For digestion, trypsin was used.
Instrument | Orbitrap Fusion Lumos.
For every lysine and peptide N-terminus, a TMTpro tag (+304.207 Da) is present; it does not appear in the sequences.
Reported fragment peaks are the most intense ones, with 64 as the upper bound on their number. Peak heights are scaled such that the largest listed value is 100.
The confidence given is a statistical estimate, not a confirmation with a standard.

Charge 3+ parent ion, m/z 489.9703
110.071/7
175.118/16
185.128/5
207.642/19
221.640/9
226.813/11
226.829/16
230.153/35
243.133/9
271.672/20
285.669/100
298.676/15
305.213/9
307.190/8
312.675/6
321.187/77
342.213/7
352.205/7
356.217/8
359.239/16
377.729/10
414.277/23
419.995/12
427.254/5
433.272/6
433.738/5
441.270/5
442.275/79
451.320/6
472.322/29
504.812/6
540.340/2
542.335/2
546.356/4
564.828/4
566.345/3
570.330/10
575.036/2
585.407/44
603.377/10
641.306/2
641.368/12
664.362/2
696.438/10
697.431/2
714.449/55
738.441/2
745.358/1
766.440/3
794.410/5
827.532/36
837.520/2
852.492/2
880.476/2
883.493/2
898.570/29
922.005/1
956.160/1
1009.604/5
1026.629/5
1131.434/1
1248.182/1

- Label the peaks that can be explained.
  175.118  y1 +R
359.239  y3 +AL
472.322  y4 +L
585.407  y5 +L
714.449  y6 +E
827.532  y7 +L
898.570  y8 +A
1026.629  y9 +Q
442.275  b1 +H
221.640  b1++
570.330  b2 +Q
285.669  b2++
641.368  b3 +A
321.187  b3++
377.729  b4++ +L
883.493  b5 +E
342.213  y3-NH3
696.438  y6-H2O
441.270  y8-NH3++
1009.604  y9-NH3
504.812  y9-H2O++
312.675  b3-NH3++
433.738  b5-NH3++
542.335  a2
185.128  int AL
243.133  int LE
356.217  int LEL
427.254  int ALEL
110.071  H immonium
305.213  tag ion

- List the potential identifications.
  HQALELLALR
Estimated probability: 99%

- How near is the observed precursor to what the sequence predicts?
  With a calculated m/z of 489.9704, the error comes to -0.2 ppm.

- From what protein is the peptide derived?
  Putative helicase/SNF2 family domain protein (Bd1666, Q6MMG5), residues 813 to 822.

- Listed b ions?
  b1, b2, b3, b4 and b5.

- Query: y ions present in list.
  y1, y3, y4, y5, y6, y7, y8 and y9.